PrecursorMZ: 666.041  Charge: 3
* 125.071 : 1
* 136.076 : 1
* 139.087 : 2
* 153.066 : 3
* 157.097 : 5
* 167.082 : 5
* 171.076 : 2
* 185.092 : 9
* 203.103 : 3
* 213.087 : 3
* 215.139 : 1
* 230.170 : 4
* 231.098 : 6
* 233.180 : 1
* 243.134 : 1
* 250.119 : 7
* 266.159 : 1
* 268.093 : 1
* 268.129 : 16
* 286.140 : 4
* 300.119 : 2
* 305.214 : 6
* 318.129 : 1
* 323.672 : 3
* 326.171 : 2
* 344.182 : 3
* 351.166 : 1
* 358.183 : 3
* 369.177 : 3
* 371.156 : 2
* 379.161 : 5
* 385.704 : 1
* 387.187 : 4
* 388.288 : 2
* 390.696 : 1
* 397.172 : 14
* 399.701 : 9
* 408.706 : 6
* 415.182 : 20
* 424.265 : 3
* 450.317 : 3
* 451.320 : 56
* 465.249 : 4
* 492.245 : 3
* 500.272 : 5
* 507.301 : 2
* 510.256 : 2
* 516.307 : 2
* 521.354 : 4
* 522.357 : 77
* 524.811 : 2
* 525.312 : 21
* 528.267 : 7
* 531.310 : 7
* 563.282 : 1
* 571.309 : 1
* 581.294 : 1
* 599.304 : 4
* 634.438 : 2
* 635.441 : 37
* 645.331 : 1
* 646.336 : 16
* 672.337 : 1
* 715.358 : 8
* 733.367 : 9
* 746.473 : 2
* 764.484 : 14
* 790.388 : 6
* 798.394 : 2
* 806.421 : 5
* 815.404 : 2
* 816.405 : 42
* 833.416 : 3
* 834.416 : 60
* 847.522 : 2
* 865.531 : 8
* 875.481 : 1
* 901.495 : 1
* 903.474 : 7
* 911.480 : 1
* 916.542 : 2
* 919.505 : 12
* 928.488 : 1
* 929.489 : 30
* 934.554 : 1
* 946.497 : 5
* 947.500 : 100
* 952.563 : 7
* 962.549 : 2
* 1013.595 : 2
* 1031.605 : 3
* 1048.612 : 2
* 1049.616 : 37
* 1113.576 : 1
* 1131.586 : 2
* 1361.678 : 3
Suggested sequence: [+304.2071]-PEDSTIPSTELAK[+304.2071]
Conf.: almost certain, 99%
Also possible: none
Mods: a TMTpro tag on the N-terminus and a TMTpro tag on K13
Elemental formula: C75[13C]14H148N16[15N]4O30
Calculated mass: 1995.1021 Da
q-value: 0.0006
Protein match: 26S proteasome non-ATPase regulatory subunit 8 (Psmd8, Q9CX56)
Stretches of unproven order: P1-E2
Fragment matches: {"y(1)": 451.320, "y(2)": 522.357, "y(3)": 635.441, "y(4)": 764.484, "y(5)": 865.531, "y(6)": 952.563, "y(7)": 1049.616, "y(7)++": 525.312, "b(2)": 531.310, "b(3)": 646.336, "b(4)": 733.367, "b(5)": 834.416, "b(6)": 947.500, "b(8)": 1131.586, "b(10)": 1361.678, "y(4)-H2O": 746.473, "y(5)-H2O": 847.522, "y(5)-H2O++": 424.265, "y(6)-H2O": 934.554, "y(7)-H2O": 1031.605, "y(7)-H2O++": 516.307, "b(4)-H2O": 715.358, "b(5)-H2O": 816.405, "b(6)-H2O": 929.489, "b(8)-H2O": 1113.576, "a(5)": 806.421, "a(6)": 919.505, "int. PS-CO": 157.097, "int. PS-H2O": 167.082, "int. PS": 185.092, "int. TE-CO": 203.103, "int. TE-H2O": 213.087, "int. TI": 215.139, "int. TE": 231.098, "int. EL": 243.134, "int. PST-H2O": 268.129, "int. PST": 286.140, "int. STE-H2O": 300.119, "int. STE": 318.129, "int. TEL-H2O": 326.171, "int. TEL": 344.182, "int. PSTE": 415.182, "int. PSTEL": 528.267, "int. PSTELA": 599.304, "whole tag": 305.214}

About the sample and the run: Taxon: Mus musculus. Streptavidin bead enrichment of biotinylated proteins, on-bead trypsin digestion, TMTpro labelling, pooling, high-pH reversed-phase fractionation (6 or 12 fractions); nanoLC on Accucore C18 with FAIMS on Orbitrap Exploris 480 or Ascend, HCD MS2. Conditions of this sample: extract: streptavidin-enriched biotinylated proteins; fraction: fraction 4. The enzyme used for digestion was trypsin. Which fragmentation method? HCD.